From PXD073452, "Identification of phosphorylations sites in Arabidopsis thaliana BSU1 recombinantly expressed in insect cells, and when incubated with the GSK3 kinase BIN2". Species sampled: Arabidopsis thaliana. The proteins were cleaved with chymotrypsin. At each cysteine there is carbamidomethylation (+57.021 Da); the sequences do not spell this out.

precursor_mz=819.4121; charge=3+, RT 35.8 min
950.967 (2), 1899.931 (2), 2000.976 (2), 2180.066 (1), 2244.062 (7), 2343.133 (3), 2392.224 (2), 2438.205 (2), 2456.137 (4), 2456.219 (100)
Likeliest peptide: LVGGETPSPRYGHVM(+15.99)DIAAQRW (uncertain)
Precursor neutral mass: 2455.214 Da
Annotation:
- y16, 1899.93
- y17, 2000.98
- y20-CH4SO, 2180.07
- y20, 2244.06
- y21, 2343.13
- precursor, 2456.22